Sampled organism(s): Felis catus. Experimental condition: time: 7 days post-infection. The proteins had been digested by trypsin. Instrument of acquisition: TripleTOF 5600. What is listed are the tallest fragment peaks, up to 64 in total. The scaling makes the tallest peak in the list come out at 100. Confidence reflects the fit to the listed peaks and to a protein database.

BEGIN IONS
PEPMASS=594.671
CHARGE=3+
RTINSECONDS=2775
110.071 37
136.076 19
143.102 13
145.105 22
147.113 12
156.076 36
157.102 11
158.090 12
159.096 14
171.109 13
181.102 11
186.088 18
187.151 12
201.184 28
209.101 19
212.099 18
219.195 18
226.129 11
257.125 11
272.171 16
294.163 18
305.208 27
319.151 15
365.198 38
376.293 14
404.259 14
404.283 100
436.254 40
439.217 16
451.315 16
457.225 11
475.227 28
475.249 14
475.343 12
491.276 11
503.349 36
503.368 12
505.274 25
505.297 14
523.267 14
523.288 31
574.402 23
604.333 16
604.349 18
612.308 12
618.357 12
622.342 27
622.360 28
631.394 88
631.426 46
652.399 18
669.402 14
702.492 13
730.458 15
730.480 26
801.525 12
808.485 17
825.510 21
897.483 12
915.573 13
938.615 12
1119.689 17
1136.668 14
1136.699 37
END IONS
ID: [iTRAQ8plex]-VVAGVANALAHRYH (near certain)
Molecular formula: C73[13C]7H128N25[15N]O20
Cleavages seen: 10 of 13
Species: Bos taurus
Precursor neutral mass: 1780.991 Da
Stretches of unproven order: A8-A10, R12-Y13
Peak labels: {"156.076": "y1", "475.249": "y3", "612.308": "y4", "404.283": "b1", "503.349": "b2", "574.402": "b3", "631.426": "b4", "730.480": "b5", "801.525": "b6", "915.573": "b7", "376.293": "a1", "702.492": "a5", "257.125": "internal ANA", "110.071": "imm(H)", "136.076": "imm(Y)"}